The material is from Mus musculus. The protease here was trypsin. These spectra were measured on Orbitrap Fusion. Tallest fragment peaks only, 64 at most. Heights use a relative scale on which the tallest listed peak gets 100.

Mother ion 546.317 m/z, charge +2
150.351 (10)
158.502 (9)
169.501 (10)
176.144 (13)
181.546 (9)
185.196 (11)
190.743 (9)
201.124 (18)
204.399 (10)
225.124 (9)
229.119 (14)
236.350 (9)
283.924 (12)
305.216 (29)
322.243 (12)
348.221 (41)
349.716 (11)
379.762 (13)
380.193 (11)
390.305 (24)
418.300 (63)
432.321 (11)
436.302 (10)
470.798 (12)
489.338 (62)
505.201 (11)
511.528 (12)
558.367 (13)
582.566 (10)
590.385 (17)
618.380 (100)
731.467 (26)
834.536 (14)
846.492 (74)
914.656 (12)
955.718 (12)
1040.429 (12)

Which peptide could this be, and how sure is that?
{"(+304.21)-LAELDLN": "85%", "another sequence or form": "15%"}

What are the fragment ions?
418.300: b1, 489.338: b2, 618.380: b3, 731.467: b4, 846.492: b5, 229.119: y2-NH3, 390.305: a1, 590.385: a3, 305.216: cleaved tag

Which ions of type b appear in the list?
b1, b2, b3, b4 and b5.

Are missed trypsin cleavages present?
Zero.